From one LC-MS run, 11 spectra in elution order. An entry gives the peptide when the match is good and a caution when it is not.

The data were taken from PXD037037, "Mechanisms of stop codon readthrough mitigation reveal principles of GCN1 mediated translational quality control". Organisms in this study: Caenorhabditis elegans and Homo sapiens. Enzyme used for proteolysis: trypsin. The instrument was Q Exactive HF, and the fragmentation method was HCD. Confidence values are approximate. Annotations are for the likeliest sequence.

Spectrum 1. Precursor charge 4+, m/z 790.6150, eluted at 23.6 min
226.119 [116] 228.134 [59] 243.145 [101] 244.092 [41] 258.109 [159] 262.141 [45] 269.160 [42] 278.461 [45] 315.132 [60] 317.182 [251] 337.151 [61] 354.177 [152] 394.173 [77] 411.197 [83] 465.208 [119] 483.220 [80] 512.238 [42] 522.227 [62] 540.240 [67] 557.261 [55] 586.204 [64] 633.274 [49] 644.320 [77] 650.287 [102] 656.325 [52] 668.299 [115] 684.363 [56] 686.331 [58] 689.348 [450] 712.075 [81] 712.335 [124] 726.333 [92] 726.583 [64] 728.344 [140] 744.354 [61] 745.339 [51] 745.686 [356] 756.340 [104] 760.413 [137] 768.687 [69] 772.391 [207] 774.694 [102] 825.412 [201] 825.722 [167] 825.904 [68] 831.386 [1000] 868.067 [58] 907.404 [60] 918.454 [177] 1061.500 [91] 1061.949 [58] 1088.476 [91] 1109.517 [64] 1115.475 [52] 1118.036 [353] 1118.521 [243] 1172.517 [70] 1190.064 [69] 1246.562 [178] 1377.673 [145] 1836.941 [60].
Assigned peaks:
317.182  y_3
825.412  y_9
1377.673  y_15
689.348  y_15^2
918.454  y_20^2
1061.500  y_23^2
1118.036  y_24^2
745.686  y_24^3
774.694  y_25^3
1190.064  y_26^2
1246.562  y_27^2
831.386  y_27^3
258.109  b_3
315.132  b_4
483.220  b_6
540.240  b_7
668.299  b_8
868.067  b_29^3
1109.517  y_24-NH3^2
394.173  b_5-H2O
465.208  b_6-H2O
522.227  b_7-H2O
650.287  b_8-H2O
907.404  b_11-H2O
226.119  internal AGP
354.177  internal PAGQ
Proposed peptide: GEAGPAGQP[Oxidation]GSP[Oxidation]GNDGESGKPGNAGRP[Oxidation]GPP[Oxidation]GAP[Oxidation]GK
Certainty: 20%
Lower-ranked matches: GEAGPAGQP[Oxidation]GSP[Oxidation]GNDGESGKP[Oxidation]GNAGRP[Oxidation]GPPGAP[Oxidation]GK [5%]; GEAGPAGQP[Oxidation]GSP[Oxidation]GNDGESGKP[Oxidation]GNAGRPGPP[Oxidation]GAP[Oxidation]GK [5%]
Positional isomers that this scan does not fully resolve.

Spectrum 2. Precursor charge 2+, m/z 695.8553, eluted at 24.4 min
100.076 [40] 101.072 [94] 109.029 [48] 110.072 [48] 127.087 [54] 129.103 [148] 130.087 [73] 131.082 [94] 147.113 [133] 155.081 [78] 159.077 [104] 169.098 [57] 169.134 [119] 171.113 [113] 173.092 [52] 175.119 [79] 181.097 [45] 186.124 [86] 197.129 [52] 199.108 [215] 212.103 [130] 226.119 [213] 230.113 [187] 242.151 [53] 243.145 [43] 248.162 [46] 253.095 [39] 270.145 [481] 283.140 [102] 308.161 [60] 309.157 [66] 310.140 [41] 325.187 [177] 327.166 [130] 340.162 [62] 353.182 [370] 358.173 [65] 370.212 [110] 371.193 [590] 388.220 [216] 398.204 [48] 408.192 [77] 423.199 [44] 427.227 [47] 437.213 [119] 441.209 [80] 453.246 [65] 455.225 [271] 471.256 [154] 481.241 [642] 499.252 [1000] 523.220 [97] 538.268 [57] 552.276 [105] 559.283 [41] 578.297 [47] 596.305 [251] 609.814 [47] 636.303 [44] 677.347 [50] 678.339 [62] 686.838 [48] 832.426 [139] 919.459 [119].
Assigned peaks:
147.113  y_1
248.162  y_2
408.192  y_3
523.220  y_4
636.303  y_5
832.426  y_7
919.459  y_8
609.814  y_11^2
173.092  b_2
230.113  b_3
559.283  b_6
129.103  y_1-H2O
130.087  y_1-NH3
155.081  b_2-H2O
212.103  b_3-H2O
455.225  b_5-NH3
Proposed peptide: ATGGK[Carbamidomethyl]SPVIDC[Carbamidomethyl]TK
Certainty: 75%

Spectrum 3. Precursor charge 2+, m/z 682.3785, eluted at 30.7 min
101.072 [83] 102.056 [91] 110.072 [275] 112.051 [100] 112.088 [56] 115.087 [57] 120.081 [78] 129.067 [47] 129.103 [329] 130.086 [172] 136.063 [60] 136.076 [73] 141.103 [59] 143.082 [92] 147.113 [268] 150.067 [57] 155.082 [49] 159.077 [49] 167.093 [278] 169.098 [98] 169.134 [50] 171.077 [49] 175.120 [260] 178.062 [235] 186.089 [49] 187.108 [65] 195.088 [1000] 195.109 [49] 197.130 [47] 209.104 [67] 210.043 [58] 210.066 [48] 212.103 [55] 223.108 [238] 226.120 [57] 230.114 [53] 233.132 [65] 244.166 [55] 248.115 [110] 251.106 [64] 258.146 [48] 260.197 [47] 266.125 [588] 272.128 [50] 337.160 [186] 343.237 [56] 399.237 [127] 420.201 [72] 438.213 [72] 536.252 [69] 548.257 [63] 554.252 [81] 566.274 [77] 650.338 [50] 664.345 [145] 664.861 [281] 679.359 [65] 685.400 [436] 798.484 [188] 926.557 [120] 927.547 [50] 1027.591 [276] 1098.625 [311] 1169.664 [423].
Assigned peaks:
175.120  y_1
685.400  y_5
798.484  y_6
1027.591  y_8
1098.625  y_9
1169.664  y_10
195.088  b_2
266.125  b_3
337.160  b_4
438.213  b_5
566.274  b_6
679.359  b_7
248.115  b_3-H2O
420.201  b_5-H2O
548.257  b_6-H2O
167.093  a_2
115.087  internal AA-CO
143.082  internal AA
169.134  internal PV-CO
197.130  internal PV
209.104  internal HA
212.103  internal TQ-H2O
230.114  internal TQ
101.072  immonium Q
110.072  immonium H
112.088  immonium R-NH3
Proposed peptide: GHAATQLPVK[Carboxymethyl]QR
Certainty: 70%

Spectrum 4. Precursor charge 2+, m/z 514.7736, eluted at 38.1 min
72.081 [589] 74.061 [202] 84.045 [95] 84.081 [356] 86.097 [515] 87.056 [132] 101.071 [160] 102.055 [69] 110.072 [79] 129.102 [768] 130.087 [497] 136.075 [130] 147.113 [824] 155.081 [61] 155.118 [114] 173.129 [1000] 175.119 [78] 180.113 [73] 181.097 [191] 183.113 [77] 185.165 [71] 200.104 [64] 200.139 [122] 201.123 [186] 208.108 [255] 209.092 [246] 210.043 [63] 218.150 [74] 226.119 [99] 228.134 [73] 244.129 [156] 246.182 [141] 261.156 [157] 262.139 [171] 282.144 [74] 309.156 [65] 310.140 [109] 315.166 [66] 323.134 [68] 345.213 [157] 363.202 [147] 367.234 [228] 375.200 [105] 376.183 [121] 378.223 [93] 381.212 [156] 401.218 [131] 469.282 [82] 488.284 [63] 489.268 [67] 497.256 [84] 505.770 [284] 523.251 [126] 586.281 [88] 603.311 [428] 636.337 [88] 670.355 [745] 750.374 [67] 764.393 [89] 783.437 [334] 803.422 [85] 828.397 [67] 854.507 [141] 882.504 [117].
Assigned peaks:
147.113  y_1
261.156  y_2
376.183  y_3
489.268  y_4
603.311  y_5
803.422  y_7
226.119  b_2
129.102  y_1-H2O
130.087  y_1-NH3
244.129  y_2-NH3
586.281  y_5-NH3
208.108  b_2-H2O
209.092  b_2-NH3
309.156  b_3-H2O
310.140  b_3-NH3
523.251  b_5-NH3
636.337  b_6-NH3
750.374  b_7-H2O
101.071  a_1
505.770  parent-H2O^2
173.129  internal TV-CO
183.113  internal TV-H2O
200.139  internal NL-CO
201.123  internal TV
228.134  internal NL
315.166  internal TVN
72.081  immonium V
74.061  immonium T
84.045  immonium Q-NH3
84.081  immonium K-NH3
86.097  immonium L/I
87.056  immonium N
Proposed peptide: QPTVNLN[Deamidated]NK
Certainty: 50%
Lower-ranked matches: QPTVNLNN[Deamidated]K [45%]
Positional isomers that this scan does not fully resolve.

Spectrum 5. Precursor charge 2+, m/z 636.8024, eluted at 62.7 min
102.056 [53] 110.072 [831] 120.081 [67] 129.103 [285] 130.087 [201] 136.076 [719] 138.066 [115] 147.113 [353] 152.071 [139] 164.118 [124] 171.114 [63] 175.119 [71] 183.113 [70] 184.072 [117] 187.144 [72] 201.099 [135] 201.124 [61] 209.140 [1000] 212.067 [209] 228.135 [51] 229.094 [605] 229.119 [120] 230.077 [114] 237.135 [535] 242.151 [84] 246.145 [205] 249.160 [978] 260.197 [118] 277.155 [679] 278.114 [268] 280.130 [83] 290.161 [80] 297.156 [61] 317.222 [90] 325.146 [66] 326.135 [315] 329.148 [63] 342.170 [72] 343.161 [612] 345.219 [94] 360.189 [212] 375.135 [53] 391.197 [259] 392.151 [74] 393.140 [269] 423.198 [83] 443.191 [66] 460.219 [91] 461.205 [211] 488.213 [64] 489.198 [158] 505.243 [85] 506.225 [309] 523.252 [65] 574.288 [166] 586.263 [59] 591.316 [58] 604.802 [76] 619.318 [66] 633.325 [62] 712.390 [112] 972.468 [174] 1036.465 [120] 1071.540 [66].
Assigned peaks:
147.113  y_1
260.197  y_2
1036.465  y_8
237.135  b_2
423.198  b_4
586.263  b_5
129.103  y_1-H2O
130.087  y_1-NH3
290.161  b_3-H2O
209.140  a_2
110.072  immonium H
136.076  immonium Y
Proposed peptide: HVADYM[Dioxidation]TYLK
Certainty: 75%

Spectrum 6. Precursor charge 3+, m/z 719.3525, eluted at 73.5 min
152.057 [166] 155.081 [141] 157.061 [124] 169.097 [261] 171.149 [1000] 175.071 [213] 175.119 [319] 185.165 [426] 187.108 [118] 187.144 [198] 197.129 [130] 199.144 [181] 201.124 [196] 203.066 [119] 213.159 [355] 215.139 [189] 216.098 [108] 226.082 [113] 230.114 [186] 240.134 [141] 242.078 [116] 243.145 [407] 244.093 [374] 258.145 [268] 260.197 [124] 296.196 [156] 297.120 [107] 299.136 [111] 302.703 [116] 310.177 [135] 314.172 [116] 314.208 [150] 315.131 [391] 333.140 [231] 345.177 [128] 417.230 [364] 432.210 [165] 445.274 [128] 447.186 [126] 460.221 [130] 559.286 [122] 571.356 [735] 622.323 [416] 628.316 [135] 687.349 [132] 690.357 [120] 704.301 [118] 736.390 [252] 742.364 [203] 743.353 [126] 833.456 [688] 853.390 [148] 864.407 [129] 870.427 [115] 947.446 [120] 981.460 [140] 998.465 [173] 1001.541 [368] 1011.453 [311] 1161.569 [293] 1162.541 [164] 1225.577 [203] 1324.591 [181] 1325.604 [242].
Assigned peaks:
445.274  y_4
736.390  y_7
833.456  y_8
417.230  y_8^2
1001.541  y_10
175.071  b_2
333.140  b_4
432.210  b_5
258.145  y_2-NH3
853.390  y_18-NH3^2
157.061  b_2-H2O
244.093  b_3-H2O
315.131  b_4-H2O
345.177  internal SSAV
460.221  internal PGSFA
559.286  internal PGSFAV
Proposed peptide: SSSAVSSSNASSTPAPGSFAVQK isolated at M+2
Certainty: 90%
Backbone bonds with an ion: 7 of 22

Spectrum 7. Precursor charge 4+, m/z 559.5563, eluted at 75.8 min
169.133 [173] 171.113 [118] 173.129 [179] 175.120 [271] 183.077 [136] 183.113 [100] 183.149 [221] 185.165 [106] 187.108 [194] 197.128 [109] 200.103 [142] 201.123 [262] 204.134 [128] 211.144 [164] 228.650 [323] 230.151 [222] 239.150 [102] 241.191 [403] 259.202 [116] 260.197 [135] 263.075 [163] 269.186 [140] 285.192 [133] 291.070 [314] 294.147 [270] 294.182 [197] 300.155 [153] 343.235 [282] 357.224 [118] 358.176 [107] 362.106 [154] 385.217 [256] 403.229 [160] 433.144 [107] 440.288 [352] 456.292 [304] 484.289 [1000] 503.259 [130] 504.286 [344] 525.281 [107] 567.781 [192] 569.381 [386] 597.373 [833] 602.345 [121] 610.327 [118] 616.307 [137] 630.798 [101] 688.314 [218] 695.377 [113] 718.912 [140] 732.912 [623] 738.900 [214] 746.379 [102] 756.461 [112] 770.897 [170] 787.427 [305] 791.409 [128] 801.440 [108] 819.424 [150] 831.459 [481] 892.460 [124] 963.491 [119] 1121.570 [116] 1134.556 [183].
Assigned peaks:
294.147  y_2
504.286  y_4
770.897  y_13^2
819.424  y_14^2
385.217  b_3
484.289  b_4
597.373  b_5
732.912  b_13^2
801.440  b_14^2
230.151  y_2-CH4SO
343.235  y_3-CH4SO
440.288  y_4-CH4SO
616.307  y_5-NH3
738.900  y_13-CH4SO^2
787.427  y_14-CH4SO^2
239.150  b_2-NH3
357.224  a_3
456.292  a_4
569.381  a_5
300.155  internal GEL
Proposed peptide: VREVLPSGELRVEHEPIM[Oxidation]K isolated at M+1
Certainty: 90%
Backbone bonds with an ion: 8 of 18

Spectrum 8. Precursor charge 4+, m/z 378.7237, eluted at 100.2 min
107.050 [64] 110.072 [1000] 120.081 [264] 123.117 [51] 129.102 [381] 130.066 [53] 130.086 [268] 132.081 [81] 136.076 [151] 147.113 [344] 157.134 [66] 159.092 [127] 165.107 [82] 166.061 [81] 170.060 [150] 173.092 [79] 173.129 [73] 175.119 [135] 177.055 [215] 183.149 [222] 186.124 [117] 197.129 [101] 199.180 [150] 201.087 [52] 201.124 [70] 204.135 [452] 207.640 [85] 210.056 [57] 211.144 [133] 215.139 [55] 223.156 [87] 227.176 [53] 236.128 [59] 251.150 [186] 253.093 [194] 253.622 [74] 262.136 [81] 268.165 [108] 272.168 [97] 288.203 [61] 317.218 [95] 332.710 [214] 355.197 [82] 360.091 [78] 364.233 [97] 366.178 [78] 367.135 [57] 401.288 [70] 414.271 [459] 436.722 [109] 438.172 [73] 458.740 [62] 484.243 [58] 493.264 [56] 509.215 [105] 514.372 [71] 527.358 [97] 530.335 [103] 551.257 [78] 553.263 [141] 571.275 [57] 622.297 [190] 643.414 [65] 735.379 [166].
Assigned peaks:
147.113  y_1
204.135  y_2
317.218  y_3
414.271  y_4
207.640  y_4^2
527.358  y_5
332.710  y_6^2
366.178  b_3
551.257  b_5
622.297  b_6
735.379  b_7
493.264  b_9^2
129.102  y_1-H2O
130.086  y_1-NH3
186.124  y_2-H2O
201.124  a_2
183.149  internal LP-CO
199.180  internal LI-CO
211.144  internal LP
223.156  internal IH-CO
227.176  internal LI
251.150  internal IH
253.093  internal N[Deamidated]H
268.165  internal PIG
364.233  internal LIH
367.135  internal N[Deamidated]HN
438.172  internal N[Deamidated]HNA
110.072  immonium H
Proposed peptide: LN[Deamidated]HNAALIHLPIGK
Certainty: 80%
Lower-ranked matches: LNHN[Deamidated]AALIHLPIGK [15%]
Positional isomers that this scan does not fully resolve.

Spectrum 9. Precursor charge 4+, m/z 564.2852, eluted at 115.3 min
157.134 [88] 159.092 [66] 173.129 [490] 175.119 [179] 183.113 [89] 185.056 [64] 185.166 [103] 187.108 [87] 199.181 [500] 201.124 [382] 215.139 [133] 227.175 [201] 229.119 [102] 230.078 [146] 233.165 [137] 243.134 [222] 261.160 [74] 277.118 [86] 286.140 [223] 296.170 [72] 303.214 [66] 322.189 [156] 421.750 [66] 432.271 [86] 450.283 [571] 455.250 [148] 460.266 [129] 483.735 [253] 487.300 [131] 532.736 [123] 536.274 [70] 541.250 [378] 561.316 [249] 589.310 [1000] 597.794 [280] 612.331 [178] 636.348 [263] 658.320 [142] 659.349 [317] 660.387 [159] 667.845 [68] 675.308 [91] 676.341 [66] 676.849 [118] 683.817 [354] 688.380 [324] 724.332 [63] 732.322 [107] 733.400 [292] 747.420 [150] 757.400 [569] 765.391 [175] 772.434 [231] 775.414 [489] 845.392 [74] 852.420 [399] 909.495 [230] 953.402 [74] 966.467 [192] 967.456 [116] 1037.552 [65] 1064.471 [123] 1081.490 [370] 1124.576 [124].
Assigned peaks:
303.214  y_2
450.283  y_3
636.348  y_5
765.391  y_6
852.420  y_7
966.467  y_8
483.735  y_8^2
1081.490  y_9
541.250  y_9^2
597.794  y_10^2
683.817  y_12^2
460.266  b_4
589.310  b_5
688.380  b_6
775.414  b_7
432.271  y_3-H2O
1064.471  y_9-NH3
532.736  y_9-NH3^2
675.308  y_12-NH3^2
296.170  b_3-NH3
757.400  b_7-H2O
967.456  b_18-H2O^2
561.316  a_5
660.387  a_6
747.420  a_7
173.129  internal SL-CO
183.113  internal SL-H2O
187.108  internal VS
201.124  internal SL
229.119  internal EV
230.078  internal N[Deamidated]N
277.118  internal FE
286.140  internal LGD
Proposed peptide: GRVFEVSLGDLN[Deamidated]NSEADFRK
Certainty: 95%
Backbone bonds with an ion: 13 of 19

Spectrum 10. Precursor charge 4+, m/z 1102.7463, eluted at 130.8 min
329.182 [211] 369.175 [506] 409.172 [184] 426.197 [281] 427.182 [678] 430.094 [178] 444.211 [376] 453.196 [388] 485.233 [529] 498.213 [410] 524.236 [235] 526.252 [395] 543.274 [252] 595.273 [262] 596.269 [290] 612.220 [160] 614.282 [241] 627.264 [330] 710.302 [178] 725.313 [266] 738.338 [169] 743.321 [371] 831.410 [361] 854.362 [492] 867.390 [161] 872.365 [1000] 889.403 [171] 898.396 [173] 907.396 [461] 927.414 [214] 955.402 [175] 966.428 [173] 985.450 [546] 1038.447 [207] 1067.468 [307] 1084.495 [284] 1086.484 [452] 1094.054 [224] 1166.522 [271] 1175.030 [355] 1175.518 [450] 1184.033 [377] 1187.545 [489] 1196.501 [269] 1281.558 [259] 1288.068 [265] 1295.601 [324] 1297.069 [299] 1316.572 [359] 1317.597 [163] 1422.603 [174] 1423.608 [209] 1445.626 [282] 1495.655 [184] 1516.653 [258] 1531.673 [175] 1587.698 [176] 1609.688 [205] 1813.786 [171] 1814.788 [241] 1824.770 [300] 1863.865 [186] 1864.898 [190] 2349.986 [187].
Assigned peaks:
485.233  y_4
614.282  y_5
743.321  y_6
872.365  y_7
985.450  y_8
1086.484  y_9
1187.545  y_10
1316.572  y_11
1445.626  y_12
1516.653  y_13
1587.698  y_14
1813.786  y_16
907.396  y_16^2
1824.770  y_32^2
329.182  b_3
444.211  b_4
543.274  b_5
898.396  b_16^2
1184.033  b_21^2
1297.069  b_23^2
596.269  y_5-H2O
725.313  y_6-H2O
854.362  y_7-H2O
1609.688  y_28-NH3^2
426.197  b_4-H2O
427.182  b_4-NH3
526.252  b_5-NH3
927.414  b_9-NH3
889.403  b_16-H2O^2
2349.986  b_21-NH3
1175.030  b_21-H2O^2
1175.518  b_21-NH3^2
1288.068  b_23-H2O^2
369.175  internal PEAA
453.196  internal EPEP
524.236  internal PEPEA
595.273  internal PEPEAA
627.264  internal PEAAEE
1814.788  y_16 iso1
Proposed peptide: QSLDVSQDAQVETEQHIEEAEPEPEAAEETTIEEEHSEL isolated at M+2
Certainty: 90%
Backbone bonds with an ion: 18 of 38

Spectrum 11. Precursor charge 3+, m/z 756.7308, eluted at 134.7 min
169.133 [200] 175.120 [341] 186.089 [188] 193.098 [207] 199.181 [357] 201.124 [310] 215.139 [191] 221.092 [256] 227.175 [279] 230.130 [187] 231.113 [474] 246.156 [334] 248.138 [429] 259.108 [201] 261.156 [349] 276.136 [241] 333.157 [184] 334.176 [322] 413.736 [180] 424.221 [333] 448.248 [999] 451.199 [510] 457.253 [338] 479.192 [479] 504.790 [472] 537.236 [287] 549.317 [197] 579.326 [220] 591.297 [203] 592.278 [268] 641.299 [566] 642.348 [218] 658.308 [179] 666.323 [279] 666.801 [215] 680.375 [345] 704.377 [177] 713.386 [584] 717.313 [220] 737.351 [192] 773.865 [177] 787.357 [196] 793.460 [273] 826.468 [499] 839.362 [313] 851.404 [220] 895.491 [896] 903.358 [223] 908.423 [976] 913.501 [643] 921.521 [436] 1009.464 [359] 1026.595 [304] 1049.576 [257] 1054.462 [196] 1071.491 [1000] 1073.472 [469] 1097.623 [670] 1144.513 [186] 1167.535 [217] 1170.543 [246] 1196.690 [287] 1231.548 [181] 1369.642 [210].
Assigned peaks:
175.120  y_1
579.326  y_5
680.375  y_6
793.460  y_7
921.521  y_9
1049.576  y_11
658.308  b_6
787.357  b_7
1071.491  b_10
641.299  b_6-NH3
1054.462  b_10-NH3
Proposed peptide: SVRAEDELNGFGAGALTGAIYR isolated at M+1
Certainty: 85%
Backbone bonds with an ion: 9 of 21